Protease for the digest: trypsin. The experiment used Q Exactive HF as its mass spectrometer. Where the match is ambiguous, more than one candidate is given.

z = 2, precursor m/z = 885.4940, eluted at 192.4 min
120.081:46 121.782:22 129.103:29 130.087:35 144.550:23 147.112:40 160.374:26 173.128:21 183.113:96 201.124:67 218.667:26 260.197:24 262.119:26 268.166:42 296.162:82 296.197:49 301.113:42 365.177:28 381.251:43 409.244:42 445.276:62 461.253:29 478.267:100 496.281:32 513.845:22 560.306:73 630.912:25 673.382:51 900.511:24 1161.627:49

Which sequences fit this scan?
{"[Gln->pyro-Glu]-QALLSIFNNLLDNAIK": 0.99}

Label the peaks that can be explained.
y1 = 147.112, y2 = 260.197, y4 = 445.276, y5 = 560.306, y6 = 673.382, y8 = 900.511, y10 = 1161.627, b3 = 296.162, b4 = 409.244, b5 = 496.281, y1-H2O = 129.103, y1-NH3 = 130.087, b5-H2O = 478.267, a3 = 268.166, a4 = 381.251, int. LS-CO = 173.128, int. LS-H2O = 183.113, int. LS = 201.124, int. FN = 262.119, int. DNA = 301.113, imm F = 120.081

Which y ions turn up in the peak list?
y1, y2, y4, y5, y6, y8 and y10.

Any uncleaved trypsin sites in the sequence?
None.

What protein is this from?
histidine kinase (rssA, B4EYZ4, Proteus mirabilis), residues 353 to 368.

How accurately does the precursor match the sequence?
Expected m/z 885.4934; deviation +0.6 ppm.